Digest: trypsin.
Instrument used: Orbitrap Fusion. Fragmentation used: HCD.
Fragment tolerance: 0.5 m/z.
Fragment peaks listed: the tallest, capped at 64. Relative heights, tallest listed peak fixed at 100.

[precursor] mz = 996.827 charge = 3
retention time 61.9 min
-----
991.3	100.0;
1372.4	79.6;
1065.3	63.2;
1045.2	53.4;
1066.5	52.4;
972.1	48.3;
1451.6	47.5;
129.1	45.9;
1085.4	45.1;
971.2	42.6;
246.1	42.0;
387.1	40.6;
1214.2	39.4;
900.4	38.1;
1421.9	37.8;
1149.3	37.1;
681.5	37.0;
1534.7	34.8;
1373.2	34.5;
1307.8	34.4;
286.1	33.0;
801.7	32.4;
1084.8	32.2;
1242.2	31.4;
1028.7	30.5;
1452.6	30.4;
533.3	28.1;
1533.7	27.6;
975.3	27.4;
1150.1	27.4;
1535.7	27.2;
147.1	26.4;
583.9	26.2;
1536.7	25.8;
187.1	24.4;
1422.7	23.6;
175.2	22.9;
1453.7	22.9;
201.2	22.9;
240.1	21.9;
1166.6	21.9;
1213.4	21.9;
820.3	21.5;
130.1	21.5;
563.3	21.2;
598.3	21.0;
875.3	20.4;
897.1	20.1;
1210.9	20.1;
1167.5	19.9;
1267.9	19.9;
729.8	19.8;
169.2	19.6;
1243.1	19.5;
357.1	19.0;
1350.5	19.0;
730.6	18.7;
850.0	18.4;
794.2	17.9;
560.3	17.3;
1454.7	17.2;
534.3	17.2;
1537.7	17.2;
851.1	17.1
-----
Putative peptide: RAVIESEN[+0.9840]SAERDQLLENLQEGMEVK, 95%
Theoretical neutral mass: 2987.4506 Da; Backbone bonds with an ion: 12 of 25; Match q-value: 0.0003; Residues the ladder does not order: R1-E5, S6-N8, S9-Q14, L15-E17
Fragment matches: a1 or y1-H2O at 129.1, y1 at 147.1, y2 at 246.1, y3-H2O at 357.1, y5 at 563.3, b14++ at 794.2, y7 at 820.3, b8 at 900.4, b17++ at 971.2, b18++ at 1028.7, y18++ at 1045.2, b19++ at 1085.4, b20++ at 1149.3, y21++ at 1210.9, b21++ at 1213.4, b22++ at 1242.2, b23++ at 1307.8, b24++ at 1372.4, b25++ at 1421.9